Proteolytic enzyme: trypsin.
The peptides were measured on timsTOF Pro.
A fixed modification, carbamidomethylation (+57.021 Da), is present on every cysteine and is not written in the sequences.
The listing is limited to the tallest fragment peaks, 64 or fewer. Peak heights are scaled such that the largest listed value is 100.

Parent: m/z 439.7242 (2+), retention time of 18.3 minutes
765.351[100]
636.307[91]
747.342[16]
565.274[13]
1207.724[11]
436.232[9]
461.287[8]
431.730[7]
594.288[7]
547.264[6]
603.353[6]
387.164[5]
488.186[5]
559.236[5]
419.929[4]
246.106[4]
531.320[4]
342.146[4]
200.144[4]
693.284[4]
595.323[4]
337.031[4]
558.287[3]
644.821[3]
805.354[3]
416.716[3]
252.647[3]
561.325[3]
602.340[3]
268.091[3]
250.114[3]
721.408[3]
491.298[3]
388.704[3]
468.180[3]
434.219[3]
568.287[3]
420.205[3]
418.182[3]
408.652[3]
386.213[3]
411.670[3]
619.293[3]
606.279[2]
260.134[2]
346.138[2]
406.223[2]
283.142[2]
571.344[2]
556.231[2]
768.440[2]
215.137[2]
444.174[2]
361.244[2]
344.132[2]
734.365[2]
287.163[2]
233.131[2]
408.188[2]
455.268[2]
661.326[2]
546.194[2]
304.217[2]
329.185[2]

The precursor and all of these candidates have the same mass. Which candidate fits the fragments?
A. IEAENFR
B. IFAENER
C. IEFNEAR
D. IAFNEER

IEAENFR (A).

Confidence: 95%
Assigned peaks: 765.35 y6, 636.31 y5, 747.34 y6-18, 565.27 y4, 436.23 y3, 547.26 y4-18, 619.29 y5-17, 283.14 y4^2, 215.14 a2, 444.17 int(EAEN)